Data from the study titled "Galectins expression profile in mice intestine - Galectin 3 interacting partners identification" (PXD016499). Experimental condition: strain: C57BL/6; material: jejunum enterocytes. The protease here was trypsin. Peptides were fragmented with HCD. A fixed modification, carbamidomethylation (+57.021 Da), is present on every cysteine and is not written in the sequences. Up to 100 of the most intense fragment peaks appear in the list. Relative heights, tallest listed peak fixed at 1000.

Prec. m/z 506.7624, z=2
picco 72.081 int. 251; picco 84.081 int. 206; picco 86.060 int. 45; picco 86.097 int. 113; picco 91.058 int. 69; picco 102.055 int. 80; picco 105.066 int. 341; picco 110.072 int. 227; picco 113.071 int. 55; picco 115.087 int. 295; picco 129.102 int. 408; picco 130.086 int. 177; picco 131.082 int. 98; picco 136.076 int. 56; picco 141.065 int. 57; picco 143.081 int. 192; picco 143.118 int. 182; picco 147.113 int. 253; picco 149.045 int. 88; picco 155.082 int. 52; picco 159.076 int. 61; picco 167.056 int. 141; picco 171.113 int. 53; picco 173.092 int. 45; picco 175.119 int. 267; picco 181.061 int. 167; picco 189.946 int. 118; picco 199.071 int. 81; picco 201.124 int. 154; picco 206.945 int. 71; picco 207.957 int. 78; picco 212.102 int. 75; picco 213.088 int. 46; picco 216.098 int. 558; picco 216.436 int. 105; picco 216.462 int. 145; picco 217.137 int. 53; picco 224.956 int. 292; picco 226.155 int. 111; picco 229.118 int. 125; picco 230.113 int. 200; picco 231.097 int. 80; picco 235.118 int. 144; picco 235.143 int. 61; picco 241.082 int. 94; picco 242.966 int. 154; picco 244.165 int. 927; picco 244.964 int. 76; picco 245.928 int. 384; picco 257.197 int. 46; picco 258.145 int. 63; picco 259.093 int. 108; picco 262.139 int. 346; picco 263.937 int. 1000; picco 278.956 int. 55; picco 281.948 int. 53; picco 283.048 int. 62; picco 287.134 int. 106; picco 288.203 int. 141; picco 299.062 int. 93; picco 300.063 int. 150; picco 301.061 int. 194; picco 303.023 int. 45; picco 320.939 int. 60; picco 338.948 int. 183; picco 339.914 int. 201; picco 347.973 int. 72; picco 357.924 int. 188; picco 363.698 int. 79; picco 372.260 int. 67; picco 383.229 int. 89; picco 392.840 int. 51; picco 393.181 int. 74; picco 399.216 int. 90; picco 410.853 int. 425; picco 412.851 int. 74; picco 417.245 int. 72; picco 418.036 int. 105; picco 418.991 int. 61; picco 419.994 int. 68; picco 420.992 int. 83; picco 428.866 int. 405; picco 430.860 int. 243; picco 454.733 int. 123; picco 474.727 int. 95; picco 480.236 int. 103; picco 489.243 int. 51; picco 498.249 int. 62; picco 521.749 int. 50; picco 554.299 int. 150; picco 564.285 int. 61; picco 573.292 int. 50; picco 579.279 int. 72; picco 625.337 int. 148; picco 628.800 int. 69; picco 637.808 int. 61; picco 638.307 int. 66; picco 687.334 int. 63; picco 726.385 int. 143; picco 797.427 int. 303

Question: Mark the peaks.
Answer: y1 +R 175.119 | y2 +L 288.203 | y3 +E 417.245 | y4 +H 554.299 | y5 +A 625.337 | y6 +T 726.385 | y6²⁺ 363.698 | y7 +A 797.427 | y7²⁺ 399.216 | b2 +SQ 216.098 | b3 +A 287.134 | y8-NH3²⁺ 454.733 | b2-NH3 199.071 | p-NH3²⁺ 498.249 | L/I immonium 86.097 | E immonium 102.055 | H immonium 110.072

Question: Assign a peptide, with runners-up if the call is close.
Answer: SQATAHELR
Conf.: 99%
Not ruled out: none found

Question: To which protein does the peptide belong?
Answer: Phospholipase D1 (Pld1, Q9Z280), residues 723 to 731.

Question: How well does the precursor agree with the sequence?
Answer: We calculate m/z 506.7622, so the error is +0.5 ppm.

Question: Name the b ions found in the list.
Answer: b2 and b3.

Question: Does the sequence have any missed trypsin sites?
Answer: None.